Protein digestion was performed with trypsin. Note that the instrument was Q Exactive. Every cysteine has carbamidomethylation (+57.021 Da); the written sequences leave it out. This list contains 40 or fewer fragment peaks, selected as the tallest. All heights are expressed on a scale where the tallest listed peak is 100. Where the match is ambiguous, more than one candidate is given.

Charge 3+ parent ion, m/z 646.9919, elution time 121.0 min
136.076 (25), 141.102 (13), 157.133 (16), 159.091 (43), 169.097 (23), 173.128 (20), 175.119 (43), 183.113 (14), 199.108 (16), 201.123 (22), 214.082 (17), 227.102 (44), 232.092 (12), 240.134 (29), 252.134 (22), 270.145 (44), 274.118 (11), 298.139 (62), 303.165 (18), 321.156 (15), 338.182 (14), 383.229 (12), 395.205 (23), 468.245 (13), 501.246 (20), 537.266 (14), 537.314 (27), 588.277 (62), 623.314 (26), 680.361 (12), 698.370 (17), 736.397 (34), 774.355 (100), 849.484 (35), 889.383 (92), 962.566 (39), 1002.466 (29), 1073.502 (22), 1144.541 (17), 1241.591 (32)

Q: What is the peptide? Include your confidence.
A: LSSLPEAPAAIDWSYYR - confident, 99%

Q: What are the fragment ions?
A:
774.355  y5
889.383  y6
588.277  y4
298.139  internal-PEA
227.102  internal-PE
270.145  b3-H2O
175.119  y1
159.091  immonium W
1241.591  y10
1002.466  y7
240.134  internal-APA
136.076  immonium Y
169.097  internal-AP
201.123  b2
1073.502  y8
501.246  y3
173.128  a2
1144.541  y9
698.370  b7
199.108  internal-PE-CO
321.156  y2-NH3
537.266  internal-PEAPAA
183.113  b2-H2O
338.182  y2
468.245  internal-PAAID
141.102  internal-AP-CO
383.229  b4-H2O
680.361  b7-H2O
274.118  internal-WS

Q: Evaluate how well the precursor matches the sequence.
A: Using the theoretical m/z of 646.9914, one obtains an error of +0.8 ppm.